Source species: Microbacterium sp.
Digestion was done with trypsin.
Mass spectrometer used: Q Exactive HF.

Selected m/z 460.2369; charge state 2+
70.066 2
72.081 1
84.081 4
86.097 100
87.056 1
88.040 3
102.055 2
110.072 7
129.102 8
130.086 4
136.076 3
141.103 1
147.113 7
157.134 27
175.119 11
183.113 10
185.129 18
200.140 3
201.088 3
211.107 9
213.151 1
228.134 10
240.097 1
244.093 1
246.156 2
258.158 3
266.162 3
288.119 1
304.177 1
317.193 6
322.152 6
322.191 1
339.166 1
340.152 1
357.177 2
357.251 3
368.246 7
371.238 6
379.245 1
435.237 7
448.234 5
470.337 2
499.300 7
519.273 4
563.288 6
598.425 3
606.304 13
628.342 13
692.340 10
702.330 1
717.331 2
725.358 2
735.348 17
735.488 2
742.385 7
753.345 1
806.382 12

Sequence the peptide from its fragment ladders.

Charge 2+ and m/z 460.2369 put the neutral mass of the precursor at 918.459 Da.

y series, C-terminal end first, starting from the mass of water plus a proton (19.018):
y1 175.119: +156.101 = R
y2 246.156: +71.037 = A
y3 317.193: +71.037 = A
y4 448.234: +131.041 = M
y5 519.273: +71.039 = A
y6 606.304: +87.031 = S
y7 735.348: +129.044 = E
y8 806.382: +71.034 = A
Gap between the last y ion and the whole peptide (MH+): 113.08 = L/I

Match = IAESAMAAR, mass (calc.) = 918.459 Da. The ladders do not distinguish L from I.

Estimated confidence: firm, 99%
Peak annotations: 175.119: y1, 246.156: y2, 317.193: y3, 448.234: y4, 519.273: y5, 606.304: y6, 735.348: y7, 806.382: y8, 185.129: b2, 717.331: y7-H2O, 157.134: a2, 201.088: internal AE, 288.119: internal AES, 86.097: imm(L/I), 102.055: imm(E)